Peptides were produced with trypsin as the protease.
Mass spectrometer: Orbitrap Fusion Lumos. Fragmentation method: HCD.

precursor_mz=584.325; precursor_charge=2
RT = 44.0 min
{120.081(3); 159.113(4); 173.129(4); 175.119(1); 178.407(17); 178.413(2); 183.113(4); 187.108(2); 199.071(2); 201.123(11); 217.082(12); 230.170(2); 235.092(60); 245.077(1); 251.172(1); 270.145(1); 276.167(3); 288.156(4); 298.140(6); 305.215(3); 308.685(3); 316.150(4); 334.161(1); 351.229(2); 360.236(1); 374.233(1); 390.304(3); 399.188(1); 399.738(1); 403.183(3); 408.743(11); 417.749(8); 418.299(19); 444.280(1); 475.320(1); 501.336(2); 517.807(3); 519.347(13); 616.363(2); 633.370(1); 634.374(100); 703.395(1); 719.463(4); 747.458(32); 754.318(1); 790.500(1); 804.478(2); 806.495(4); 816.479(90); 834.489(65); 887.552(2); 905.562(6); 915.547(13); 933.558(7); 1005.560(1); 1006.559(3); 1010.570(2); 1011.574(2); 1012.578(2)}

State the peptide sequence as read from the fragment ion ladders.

Precursor record: m/z 584.325 | charge 2+ | neutral mass 1166.635 Da.

b series, read from the N-terminus, beginning at a proton (1.007):
b1 418.299: +417.292 = L/I with the terminal +304.21
b2 519.347: +101.048 = T
b3 634.374: +115.027 = D
b4 747.458: +113.084 = L/I
b5 834.489: +87.031 = S
b6 933.558: +99.069 = V
Gap from the last b ion to MH+ - H2O: 216.07 = tentatively D + T, or E + S, order unknown

That gives (+304.21)-LTDLSV(216.07 Da); these steps do not settle the rest. Mass does not tell L from I, so L stands for either.

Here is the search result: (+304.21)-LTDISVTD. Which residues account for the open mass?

Gap 216.07 -> TD (216.075)
Whole peptide: calculated 1166.636 Da, measured 1166.635.

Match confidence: high
Interpreted peaks:
634.374	b(3)
816.479	b(5)-H2O
834.489	b(5)
235.092	y(2)
747.458	b(4)
418.299	b(1)
519.347	b(2)
915.547	b(6)-H2O
217.082	y(2)-H2O
201.123	int IS
933.558	b(6)
905.562	a(6)
806.495	a(5)
159.113	int SV-CO
288.156	int SVT
719.463	a(4)
183.113	int IS-H2O
316.150	y(3)-H2O
173.129	int IS-CO
305.215	whole tag
403.183	y(4)-H2O
390.304	a(1)
616.363	b(3)-H2O
501.336	b(2)-H2O
187.108	int SV
270.145	int SVT-H2O
334.161	y(3)